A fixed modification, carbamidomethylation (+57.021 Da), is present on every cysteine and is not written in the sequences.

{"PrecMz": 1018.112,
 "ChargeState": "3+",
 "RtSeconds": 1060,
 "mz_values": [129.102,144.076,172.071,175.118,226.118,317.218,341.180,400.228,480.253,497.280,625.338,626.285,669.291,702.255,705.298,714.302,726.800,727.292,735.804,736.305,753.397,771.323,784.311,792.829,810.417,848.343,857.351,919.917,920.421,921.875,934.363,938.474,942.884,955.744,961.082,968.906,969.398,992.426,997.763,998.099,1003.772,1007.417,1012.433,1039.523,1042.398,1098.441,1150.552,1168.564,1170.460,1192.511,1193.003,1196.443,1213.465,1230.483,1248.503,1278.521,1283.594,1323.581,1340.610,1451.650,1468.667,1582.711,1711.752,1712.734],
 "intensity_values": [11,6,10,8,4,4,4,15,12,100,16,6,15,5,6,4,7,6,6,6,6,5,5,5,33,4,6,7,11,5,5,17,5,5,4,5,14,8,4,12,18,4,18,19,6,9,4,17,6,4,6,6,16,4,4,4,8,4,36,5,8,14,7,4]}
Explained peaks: y1+ 175.118, y3+ 400.228, y4+ 497.280, y5+ 625.338, y6+ 753.397, y7+ 810.417, y8+ 938.474, y9+ 1039.523, y10+ 1168.564, y11+ 1283.594, y12+ 1340.610, y13+ 1468.667, y14+ 1582.711, y15+ 1711.752, y16++ 920.421, y21++ 1192.511, y25+++ 961.082, b1+ 172.071, b5+ 669.291, b8+ 969.398, b9+ 1098.441, b10+ 1213.465, b12++ 735.804, b13++ 792.829, b16++ 942.884, b22++ 1278.521, y4-NH3+ 480.253, y10-H2O+ 1150.552, y12-NH3+ 1323.581, y13-NH3+ 1451.650, b10-NH3+ 1196.443, b12-H2O++ 726.800, b12-NH3++ 727.292, b13-NH3++ 784.311, b14-NH3++ 848.343, b16-NH3++ 934.363, a1+ 144.076, prec-NH3+++ 1012.433, internal-QP 226.118, b12++ 13C 736.305, y21++ 13C 1193.003
Best hit: (+43.01)-QPREDGNEEDKENQGDETQGQQPPQR, 0.99
Modified residues: carbamylation on the N-terminus | Molecular formula: C119H186N42O53 | Explained intensity: 78% | Protein: Y-box-binding protein 1 (YBX1, P67809) | Residues: 254-279 | Order not shown by the fragments: P2-D5, G6-E8, P24-Q25

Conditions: This sample is of Homo sapiens origin. Sample details: clinical group: histologically normal; time: fetal; material: testis; extract: basic reversed-phase peptide fractionation; method: basic reversed-phase fractionation, LTQ Orbitrap Elite; fraction: 17. The protease used was trypsin. Peptide fragmentation: HCD.